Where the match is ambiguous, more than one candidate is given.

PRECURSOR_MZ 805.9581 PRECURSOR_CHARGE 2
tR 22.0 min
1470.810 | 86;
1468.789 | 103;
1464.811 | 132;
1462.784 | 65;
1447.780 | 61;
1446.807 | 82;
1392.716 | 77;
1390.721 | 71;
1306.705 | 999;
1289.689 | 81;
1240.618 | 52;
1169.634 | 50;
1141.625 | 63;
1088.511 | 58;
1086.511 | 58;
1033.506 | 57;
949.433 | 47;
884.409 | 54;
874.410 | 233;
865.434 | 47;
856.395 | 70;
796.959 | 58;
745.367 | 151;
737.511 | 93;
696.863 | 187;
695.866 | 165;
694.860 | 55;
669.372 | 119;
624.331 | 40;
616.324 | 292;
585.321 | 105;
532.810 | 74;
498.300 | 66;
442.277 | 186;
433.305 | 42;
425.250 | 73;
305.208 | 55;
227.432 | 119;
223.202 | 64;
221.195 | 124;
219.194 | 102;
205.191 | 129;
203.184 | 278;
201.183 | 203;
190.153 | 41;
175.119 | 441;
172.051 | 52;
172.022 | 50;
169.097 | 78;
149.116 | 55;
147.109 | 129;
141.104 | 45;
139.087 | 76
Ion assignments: y(1) = 175.12; y(4)-NH3 = 425.25; y(4) = 442.28; b(4)++ = 585.32; y(5) = 616.32; b(6)++ = 669.37; b(1) = 737.51; y(6) = 745.37; prec-H2O++ = 796.96; y(7)-H2O = 856.40; y(7) = 874.41; b(4) = 1169.63
Best candidate: (itraq8)-K(itraq8)EEC(pam)PAVR (90%)
Mass error: -3.4 ppm; Matched intensity: 30%; Backbone bonds with an ion: 6 of 7; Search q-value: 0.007; Precursor neutral mass: 1609.902 Da

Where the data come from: Species of origin: Capra hircus. Experimental condition: strain: Anhui white goat; material: ovary; itraq mix: prepubertal and pubertal ovaries. Protease used: trypsin. Instrument used: Q Exactive HF.